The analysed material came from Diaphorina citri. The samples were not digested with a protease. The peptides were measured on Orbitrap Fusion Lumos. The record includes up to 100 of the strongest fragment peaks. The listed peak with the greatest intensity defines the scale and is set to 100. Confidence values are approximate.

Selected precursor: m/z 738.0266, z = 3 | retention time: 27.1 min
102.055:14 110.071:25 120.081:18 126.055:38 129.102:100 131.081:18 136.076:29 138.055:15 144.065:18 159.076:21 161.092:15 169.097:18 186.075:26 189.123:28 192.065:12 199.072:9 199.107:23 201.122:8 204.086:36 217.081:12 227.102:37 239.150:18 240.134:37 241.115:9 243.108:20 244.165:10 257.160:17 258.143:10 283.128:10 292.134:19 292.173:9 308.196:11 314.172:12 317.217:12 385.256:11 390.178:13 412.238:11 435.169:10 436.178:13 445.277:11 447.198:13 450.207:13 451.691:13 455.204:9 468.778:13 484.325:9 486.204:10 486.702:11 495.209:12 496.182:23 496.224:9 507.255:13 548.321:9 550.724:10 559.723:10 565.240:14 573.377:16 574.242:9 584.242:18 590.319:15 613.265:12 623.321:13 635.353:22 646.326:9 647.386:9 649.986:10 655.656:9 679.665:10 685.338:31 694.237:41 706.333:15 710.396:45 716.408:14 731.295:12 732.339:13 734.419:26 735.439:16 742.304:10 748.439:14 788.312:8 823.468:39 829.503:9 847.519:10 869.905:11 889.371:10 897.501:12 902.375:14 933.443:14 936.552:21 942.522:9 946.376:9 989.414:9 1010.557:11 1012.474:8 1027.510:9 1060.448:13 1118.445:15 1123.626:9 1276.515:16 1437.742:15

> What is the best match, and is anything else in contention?
ASPGHYEFGNSELSYKQKVA - 99%

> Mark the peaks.
  102.055 immonium E
  110.071 immonium H
  120.081 immonium F
  131.081 a2
  136.076 immonium Y
  159.076 b2
  189.123 y2
  317.217 y3
  385.256 KQK internal
  412.238 y7++
  445.277 y4
  450.207 b5
  455.204 PGHY internal
  468.778 y8++
  484.325 KQKV internal
  507.255 SYKQ internal
  548.321 YKQK internal
  565.240 b11-H2O++
  573.377 y5
  574.242 b11++
  584.242 PGHYE internal
  613.265 b6
  685.338 y18+++
  732.339 p-NH3+++
  742.304 b7
  823.468 y7
  889.371 b8
  936.552 y8
  1012.474 b18++
  1027.510 y18++
  1060.448 b10
  1276.515 b12